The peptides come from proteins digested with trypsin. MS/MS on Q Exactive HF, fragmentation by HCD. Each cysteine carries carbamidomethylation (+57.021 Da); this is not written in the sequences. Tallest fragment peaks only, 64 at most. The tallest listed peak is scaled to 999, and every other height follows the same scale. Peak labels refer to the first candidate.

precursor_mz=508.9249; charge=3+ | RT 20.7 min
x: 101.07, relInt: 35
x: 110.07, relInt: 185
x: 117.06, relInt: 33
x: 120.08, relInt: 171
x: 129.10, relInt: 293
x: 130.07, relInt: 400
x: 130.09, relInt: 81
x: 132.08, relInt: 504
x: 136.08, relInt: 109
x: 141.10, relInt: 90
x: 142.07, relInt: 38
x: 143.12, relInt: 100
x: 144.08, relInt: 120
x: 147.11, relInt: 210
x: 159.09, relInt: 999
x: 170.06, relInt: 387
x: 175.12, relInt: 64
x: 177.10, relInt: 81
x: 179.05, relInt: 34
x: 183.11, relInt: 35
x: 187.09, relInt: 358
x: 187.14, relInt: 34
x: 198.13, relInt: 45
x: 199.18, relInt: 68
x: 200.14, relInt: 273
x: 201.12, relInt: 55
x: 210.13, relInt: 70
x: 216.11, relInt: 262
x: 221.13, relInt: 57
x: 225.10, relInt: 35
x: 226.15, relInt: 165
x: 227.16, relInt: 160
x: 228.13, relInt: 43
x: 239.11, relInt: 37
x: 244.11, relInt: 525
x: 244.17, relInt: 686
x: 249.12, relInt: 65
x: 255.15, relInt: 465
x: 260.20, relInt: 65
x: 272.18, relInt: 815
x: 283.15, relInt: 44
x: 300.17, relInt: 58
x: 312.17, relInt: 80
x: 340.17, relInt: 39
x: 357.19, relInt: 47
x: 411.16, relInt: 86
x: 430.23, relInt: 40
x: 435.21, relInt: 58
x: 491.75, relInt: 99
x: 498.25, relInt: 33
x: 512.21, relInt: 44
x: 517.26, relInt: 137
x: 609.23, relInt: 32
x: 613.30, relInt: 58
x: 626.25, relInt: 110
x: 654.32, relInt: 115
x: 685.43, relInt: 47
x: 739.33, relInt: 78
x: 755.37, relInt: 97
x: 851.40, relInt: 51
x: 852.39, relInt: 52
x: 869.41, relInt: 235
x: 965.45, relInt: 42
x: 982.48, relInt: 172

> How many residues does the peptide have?
Its length is 13 residues.

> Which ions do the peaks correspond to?
- y1 +K, 147.11
- y2 +P, 244.17
- y4 +GE, 430.23
- y5 +S, 517.26
- y6 +H, 654.32
- y7 +T, 755.37
- y8 +N, 869.41
- y8++, 435.21
- y9++ +I, 491.75
- y11++ +GW, 613.30
- b2 +WI, 300.17
- b3 +G, 357.19
- y1-H2O, 129.10
- y1-NH3, 130.09
- y2-H2O, 226.15
- y8-H2O, 851.40
- y8-NH3, 852.39
- a2, 272.18
- GW-CO internal, 216.11
- HS internal, 225.10
- IN internal, 228.13
- TH internal, 239.11
- GW internal, 244.11
- HSGE internal, 411.16
- H immonium, 110.07
- W immonium, 159.09

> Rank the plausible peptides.
WIGWINTHSGEPK
P(correct): 99%